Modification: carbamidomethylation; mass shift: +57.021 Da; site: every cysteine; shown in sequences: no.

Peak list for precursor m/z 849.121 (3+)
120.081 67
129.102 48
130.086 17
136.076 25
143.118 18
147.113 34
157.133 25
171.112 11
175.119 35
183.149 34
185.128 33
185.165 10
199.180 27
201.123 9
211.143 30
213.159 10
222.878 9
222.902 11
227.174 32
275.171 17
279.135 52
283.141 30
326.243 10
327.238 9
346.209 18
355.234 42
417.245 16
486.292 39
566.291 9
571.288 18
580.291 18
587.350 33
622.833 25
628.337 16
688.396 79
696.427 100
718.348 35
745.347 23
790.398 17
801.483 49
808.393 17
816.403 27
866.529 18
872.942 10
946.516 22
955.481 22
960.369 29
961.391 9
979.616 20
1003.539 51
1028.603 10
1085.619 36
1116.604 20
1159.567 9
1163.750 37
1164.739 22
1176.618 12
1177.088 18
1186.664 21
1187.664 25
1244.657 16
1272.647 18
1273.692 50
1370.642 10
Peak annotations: {"147.113": "y1", "275.171": "y3", "346.209": "y4", "417.245": "y5", "587.350": "y7", "688.396": "y8", "801.483": "y9", "1028.603": "y11", "1085.619": "y12", "1186.664": "y13", "1273.692": "y14", "745.347": "b6", "955.481": "b8", "1159.567": "b10", "580.291": "b10 2+", "1272.647": "b11", "816.403": "b15 2+", "872.942": "b16 2+", "129.102": "y1-H2O", "130.086": "y1-NH3", "201.123": "y2-NH3", "571.288": "b10-H2O 2+", "1244.657": "a11", "120.081": "immonium F", "1187.664": "y13 isotope"}
Peptide: ESDRKEPLFGISTGNLITGLAAGAK
How sure: 0.90
PTMs: none; Monoisotopic mass: 2544.3548 Da; Explained intensity: 41%; Protein: Carbamoyl-phosphate synthase [ammonia], mitochondrial (CPS1, P31327); Observed mass: 2544.341 Da; Order taken from the database: E1-E6, P7-L8, F9-G10, G19-L20, G23-A24

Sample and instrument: Biological source: Homo sapiens. Recorded for this sample: material: liver tissue; method: LC-MS/MS, Q Exactive HF. The peptide ions were fragmented by HCD.